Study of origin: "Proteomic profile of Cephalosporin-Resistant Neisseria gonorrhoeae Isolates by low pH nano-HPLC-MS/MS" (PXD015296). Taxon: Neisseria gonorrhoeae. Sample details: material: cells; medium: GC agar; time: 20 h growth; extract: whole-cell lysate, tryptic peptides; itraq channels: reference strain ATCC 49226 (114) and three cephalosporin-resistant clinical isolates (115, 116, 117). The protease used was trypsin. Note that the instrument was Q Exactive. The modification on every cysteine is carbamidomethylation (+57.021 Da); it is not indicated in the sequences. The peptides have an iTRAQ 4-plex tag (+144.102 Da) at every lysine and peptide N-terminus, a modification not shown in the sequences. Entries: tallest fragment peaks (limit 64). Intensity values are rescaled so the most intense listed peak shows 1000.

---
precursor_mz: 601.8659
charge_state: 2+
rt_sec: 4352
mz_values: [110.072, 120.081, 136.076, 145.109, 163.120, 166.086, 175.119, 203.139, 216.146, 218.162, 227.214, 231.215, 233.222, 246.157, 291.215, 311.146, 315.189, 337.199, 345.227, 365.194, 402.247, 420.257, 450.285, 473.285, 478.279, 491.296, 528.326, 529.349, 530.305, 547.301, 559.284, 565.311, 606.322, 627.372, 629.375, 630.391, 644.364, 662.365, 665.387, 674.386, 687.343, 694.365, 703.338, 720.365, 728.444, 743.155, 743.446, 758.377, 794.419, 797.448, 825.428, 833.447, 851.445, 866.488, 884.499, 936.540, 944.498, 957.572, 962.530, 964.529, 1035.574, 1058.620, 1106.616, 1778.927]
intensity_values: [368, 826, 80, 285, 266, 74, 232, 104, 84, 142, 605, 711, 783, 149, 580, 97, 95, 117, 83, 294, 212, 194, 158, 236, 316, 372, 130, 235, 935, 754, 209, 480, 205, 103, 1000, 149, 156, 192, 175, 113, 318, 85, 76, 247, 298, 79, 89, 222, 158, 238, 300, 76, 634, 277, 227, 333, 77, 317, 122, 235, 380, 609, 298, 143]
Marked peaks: 175.119 -> y1 +R, 529.349 -> y4 +QLL, 644.364 -> y5 +D, 743.446 -> y6 +V, 957.572 -> y8 +TL, 246.157 -> b1 +T, 674.386 -> b5, 420.257 -> y7-NH3^2, 218.162 -> a1, 145.109 -> cleaved tag
Top candidate: TTLVDQLLR
Estimated probability: 90%
Close rivals: n/a
Bond coverage: 5 of 8; Protein match: Large ribosomal subunit assembly factor BipA (typA, A0AB74ECW8); Position in protein: 18-26; Organism: Neisseria gonorrhoeae; Observed mass: 1201.717 Da; Stretches of unproven order: T2-L3, Q6-L8
Likely also present: GYLSPYFINDAEK, charge 3, m/z 602.32; its peaks: 291.215 -> y1, 365.194 -> b2, 478.279 -> b3, 491.296 -> y3, 565.311 -> b4, 606.322 -> y4, 662.365 -> b5, 720.365 -> y5, 825.428 -> b6, 833.447 -> y6